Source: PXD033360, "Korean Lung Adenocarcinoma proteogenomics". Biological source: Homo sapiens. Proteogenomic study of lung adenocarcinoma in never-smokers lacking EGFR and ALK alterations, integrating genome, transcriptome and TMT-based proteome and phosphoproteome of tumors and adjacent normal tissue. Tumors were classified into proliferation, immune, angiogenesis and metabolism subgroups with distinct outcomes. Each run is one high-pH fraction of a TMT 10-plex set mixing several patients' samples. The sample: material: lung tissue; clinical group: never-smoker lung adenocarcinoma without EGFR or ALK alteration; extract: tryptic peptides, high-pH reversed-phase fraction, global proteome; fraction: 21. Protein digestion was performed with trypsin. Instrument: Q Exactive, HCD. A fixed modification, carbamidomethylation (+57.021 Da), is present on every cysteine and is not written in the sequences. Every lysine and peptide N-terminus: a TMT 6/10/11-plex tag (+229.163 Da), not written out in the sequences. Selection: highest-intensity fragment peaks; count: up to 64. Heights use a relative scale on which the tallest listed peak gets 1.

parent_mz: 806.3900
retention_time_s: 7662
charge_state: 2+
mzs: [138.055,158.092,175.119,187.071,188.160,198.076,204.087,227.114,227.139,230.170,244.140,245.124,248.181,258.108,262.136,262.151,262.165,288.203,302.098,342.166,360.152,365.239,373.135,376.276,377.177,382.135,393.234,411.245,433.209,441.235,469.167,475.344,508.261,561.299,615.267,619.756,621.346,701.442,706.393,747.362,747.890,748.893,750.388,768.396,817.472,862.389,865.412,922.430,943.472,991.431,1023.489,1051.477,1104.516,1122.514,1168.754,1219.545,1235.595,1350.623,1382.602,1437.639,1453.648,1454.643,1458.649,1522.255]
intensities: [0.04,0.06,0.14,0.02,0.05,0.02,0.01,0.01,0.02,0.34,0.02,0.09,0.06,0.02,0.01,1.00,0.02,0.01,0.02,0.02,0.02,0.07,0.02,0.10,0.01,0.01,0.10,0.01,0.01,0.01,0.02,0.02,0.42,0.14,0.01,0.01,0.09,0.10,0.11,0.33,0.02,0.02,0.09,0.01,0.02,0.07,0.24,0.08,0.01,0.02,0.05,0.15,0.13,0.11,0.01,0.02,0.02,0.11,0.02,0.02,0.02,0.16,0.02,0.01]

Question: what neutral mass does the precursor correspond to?
The m/z less the proton mass (1.00728), all multiplied by 2, is 1610.765 Da.

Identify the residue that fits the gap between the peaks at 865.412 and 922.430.
With a residue mass of 57.021, glycine (G) matches the gap of 57.018.

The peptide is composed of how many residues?
12 residues long.

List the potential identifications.
1. YDIEDGEAIDSR: 99%

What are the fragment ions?
y2 (262.15); b2 (508.26); intact tag (230.17); y7 (747.36); b5 (865.41); b7 (1051.48); y5 (561.30); y1 (175.12); y10 (1104.52); b10 (1350.62); b8 (1122.51); b1 (393.23); b3 (621.35); y2-NH3 (245.12); b4 (750.39); b6 (922.43); y8 (862.39); a1 (365.24); y1-NH3 (158.09); a7 (1023.49); y3-NH3 (360.15); y9 (991.43); int GE (187.07); y11 (1219.55); int GEA (258.11); int DGEA (373.14); y2-H2O (244.14); b9 (1235.60); int EDG (302.10); y3 (377.18)

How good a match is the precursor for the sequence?
Calculation gives m/z 806.3886, hence an error of +1.7 ppm.

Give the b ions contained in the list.
b1, b2, b3, b4, b5, b6, b7, b8, b9 and b10.

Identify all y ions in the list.
y1, y2, y3, y5, y7, y8, y9, y10 and y11.